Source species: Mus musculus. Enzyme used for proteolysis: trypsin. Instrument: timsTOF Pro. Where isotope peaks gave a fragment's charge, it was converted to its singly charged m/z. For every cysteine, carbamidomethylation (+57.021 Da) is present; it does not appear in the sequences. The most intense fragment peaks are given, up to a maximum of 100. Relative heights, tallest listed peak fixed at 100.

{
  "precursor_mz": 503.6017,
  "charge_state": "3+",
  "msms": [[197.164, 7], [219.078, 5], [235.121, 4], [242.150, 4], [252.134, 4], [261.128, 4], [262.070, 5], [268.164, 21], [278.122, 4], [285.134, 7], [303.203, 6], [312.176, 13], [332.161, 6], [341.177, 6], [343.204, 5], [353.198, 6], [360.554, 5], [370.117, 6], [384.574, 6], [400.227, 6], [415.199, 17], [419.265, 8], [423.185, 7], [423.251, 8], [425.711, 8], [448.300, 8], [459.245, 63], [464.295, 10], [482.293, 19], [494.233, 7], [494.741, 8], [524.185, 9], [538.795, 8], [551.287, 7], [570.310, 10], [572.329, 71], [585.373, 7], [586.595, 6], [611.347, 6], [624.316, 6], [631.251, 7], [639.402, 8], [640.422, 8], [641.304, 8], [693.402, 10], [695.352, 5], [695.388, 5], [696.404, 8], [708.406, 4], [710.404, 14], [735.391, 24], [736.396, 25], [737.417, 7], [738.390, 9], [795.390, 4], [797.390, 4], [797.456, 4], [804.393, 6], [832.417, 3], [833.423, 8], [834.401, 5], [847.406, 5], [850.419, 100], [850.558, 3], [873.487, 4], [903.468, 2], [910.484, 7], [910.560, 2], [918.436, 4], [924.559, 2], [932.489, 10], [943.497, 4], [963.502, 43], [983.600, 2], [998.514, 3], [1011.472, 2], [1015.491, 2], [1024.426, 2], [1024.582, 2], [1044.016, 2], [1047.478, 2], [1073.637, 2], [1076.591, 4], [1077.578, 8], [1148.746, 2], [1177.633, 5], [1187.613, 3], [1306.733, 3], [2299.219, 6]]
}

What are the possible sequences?
M[Oxidation]ALTLLDYLFHR
Conf.: secure

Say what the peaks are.
219.078 b2 | 268.164 b3-CH4SO | 285.134 int FH | 312.176 y2 | 332.161 b3 | 415.199 b4-H2O | 425.711 y6++ | 459.245 y3 | 482.293 b5-CH4SO | 538.795 y8++ | 572.329 y4 | 710.404 b7-CH4SO | 735.391 y5 | 832.417 y6-H2O | 850.419 y6 | 963.502 y7 | 1076.591 y8 | 1177.633 y9

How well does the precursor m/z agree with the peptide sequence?
By calculation the m/z is 503.6025, which means an error of -1.6 ppm.